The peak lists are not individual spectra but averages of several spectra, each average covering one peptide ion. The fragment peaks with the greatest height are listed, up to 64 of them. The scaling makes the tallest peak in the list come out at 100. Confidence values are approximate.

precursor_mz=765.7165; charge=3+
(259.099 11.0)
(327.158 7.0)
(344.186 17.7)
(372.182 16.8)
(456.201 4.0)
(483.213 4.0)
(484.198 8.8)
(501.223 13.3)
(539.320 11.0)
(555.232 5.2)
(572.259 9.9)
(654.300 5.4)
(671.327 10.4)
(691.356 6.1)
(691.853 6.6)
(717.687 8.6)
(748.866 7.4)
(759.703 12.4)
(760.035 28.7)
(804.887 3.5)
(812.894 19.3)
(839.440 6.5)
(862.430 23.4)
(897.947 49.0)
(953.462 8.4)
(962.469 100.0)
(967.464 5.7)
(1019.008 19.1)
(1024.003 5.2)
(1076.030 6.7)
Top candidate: GSNIEAVQDGLDKESYELLSK
Match confidence: strong
Close rivals: none
PTMs: none
Formula: C98H159N25O38
Matched intensity: 92%
Order not fixed by the main ion series: G1-S2, G10-E14, S15-K21
Fragment assignments:
(259.099 11.0) (b3+)
(327.158 7.0) (?)
(344.186 17.7) (a4+)
(372.182 16.8) (b4+)
(456.201 4.0) (?)
(483.213 4.0) (b5-H2O+)
(484.198 8.8) (b5-NH3+)
(501.223 13.3) (b5+)
(539.320 11.0) (?)
(555.232 5.2) (b6-NH3+)
(572.259 9.9) (b6+)
(654.300 5.4) (b7-NH3+)
(671.327 10.4) (b7+)
(691.356 6.1) (y12++)
(691.853 6.6) (y12++ isotope)
(717.687 8.6) (y19+++)
(748.866 7.4) (y13++)
(759.703 12.4) (precursor-H2O+++)
(760.035 28.7) (precursor-NH3+++)
(804.887 3.5) (?)
(812.894 19.3) (y14++)
(839.440 6.5) (y7+)
(862.430 23.4) (y15++)
(897.947 49.0) (y16++)
(953.462 8.4) (y17-H2O++)
(962.469 100.0) (y17++)
(967.464 5.7) (?)
(1019.008 19.1) (y18++)
(1024.003 5.2) (?)
(1076.030 6.7) (y19++)

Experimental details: Source organism: Zea mays. Fragment ions were generated by CID.